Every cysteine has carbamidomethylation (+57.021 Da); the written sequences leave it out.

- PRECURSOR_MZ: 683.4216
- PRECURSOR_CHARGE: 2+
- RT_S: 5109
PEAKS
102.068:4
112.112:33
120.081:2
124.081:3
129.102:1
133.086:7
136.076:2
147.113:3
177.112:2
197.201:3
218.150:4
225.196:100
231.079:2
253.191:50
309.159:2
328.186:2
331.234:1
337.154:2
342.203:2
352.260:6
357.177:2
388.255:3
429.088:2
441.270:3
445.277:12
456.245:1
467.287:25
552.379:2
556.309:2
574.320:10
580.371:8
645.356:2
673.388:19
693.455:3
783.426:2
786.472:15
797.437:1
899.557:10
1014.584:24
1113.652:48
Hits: {"[Delta:H(2)C(2)]-LIVDLIVEGGLAK": 0.80}
Peak labels: y1 at 147.113; y2 at 218.150; y3 at 331.234; y4 at 388.255; y5 at 445.277; y6 at 574.320; y7 at 673.388; y8 at 786.472; y9 at 899.557; y10 at 1014.584; y11 at 1113.652; b2 at 253.191; b3 at 352.260; b4 at 467.287; b5 at 580.371; b6 at 693.455; y1-18 at 129.102; y6-18 at 556.309; a1 at 112.112; a2 at 225.196; a5 at 552.379; int(IVD) at 328.186; int(DLI) at 342.203; int(EGGL) at 357.177; int(IVDL) at 441.270

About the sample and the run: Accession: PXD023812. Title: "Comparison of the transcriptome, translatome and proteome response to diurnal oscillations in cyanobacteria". Taxonomy: Synechocystis sp. PCC 6803 substr. GT-I. Conditions of this sample: strain: PCC 6803 substrain GT-I; material: cells; medium: BG-11; setting: turbidostat photobioreactor, artificial day-night light regime, 7% CO2. The protease here was trypsin. Precursors were fragmented using HCD; instrument: Q Exactive HF.